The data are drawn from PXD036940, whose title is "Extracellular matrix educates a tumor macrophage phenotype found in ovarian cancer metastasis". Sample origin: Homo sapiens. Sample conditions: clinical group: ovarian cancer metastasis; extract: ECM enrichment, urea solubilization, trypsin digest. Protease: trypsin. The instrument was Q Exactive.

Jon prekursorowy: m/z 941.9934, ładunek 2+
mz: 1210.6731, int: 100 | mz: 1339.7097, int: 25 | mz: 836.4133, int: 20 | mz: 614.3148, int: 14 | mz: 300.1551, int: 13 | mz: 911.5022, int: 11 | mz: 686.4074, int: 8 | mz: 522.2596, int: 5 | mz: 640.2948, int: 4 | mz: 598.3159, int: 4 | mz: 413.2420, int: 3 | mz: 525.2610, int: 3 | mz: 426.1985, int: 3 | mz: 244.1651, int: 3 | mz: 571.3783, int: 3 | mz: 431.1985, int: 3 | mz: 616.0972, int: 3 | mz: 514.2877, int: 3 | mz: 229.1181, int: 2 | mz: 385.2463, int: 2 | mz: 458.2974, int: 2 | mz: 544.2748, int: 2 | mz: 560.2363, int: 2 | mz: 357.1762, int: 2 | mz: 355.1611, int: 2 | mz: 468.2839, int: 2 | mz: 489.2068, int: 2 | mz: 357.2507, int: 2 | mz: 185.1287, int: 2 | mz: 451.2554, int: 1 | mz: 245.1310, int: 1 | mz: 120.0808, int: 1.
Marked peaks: 244.17 [y2], 357.25 [y3], 458.30 [y4], 571.38 [y5], 686.41 [y6], 1210.67 [y11], 1339.71 [y12], 185.13 [b2], 300.16 [b3], 413.24 [b4], 544.27 [b5], 385.25 [a4], 229.12 [internal-LD], 245.13 [internal-LM], 355.16 [internal-PEQ], 426.20 [internal-PEQA], 640.29 [internal-PEQAVD]
Candidate peptides:
1) ALDLMEPEQAVDLTLPK (99%)
PTMs: none
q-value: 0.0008
Organism: Homo sapiens
Observed mass: 1881.972 Da
Cleavage: one end was not made by the enzyme
Stretches of unproven order: A1-L2, P7-V11, P16-K17